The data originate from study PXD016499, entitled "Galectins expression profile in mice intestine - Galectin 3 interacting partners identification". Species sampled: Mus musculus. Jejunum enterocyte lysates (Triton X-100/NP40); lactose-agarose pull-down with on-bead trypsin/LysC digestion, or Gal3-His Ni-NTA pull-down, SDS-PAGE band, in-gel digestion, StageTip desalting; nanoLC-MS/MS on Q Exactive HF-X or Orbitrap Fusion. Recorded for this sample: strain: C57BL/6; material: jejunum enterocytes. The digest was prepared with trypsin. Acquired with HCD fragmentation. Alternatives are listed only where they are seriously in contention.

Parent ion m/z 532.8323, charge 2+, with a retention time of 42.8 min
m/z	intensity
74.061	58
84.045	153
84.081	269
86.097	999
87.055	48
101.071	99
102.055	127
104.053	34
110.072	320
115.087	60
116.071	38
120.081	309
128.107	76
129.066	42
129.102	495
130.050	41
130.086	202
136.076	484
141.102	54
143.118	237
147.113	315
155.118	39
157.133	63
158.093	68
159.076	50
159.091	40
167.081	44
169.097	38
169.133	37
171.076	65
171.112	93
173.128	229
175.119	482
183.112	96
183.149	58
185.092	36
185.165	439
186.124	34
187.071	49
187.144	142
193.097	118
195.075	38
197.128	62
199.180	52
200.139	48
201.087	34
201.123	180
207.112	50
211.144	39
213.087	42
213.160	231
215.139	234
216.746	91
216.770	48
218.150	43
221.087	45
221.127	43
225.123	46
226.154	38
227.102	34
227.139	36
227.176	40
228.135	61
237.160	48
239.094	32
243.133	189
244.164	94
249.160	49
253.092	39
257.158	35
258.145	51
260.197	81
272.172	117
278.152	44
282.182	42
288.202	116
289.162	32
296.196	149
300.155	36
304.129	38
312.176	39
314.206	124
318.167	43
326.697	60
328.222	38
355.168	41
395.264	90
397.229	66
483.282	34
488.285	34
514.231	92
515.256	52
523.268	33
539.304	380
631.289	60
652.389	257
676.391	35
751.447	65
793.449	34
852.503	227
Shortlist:
1) IVTVLGAVHR - very strong
PTMs: none; Molecular formula: C48H85N15O12; Monoisotopic mass: 1063.6502 Da; Precursor error: -0.2 ppm; Matched intensity: 36%; Bond coverage: 6 of 9; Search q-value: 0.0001; Observed mass: 1063.650 Da
Explained peaks: imm(T) 74.061, imm(L/I) 86.097, imm(H) 110.072, y1-NH3+ 158.093, y1+ 175.119, a2+ 185.165, b2+ 213.160, internal-GAV 228.135, b3-H2O+ 296.196, y2+ 312.176, b3+ 314.206, y6++ 326.697, b4-H2O+ 395.264, y5+ 539.304, y6+ 652.389, y8+ 852.503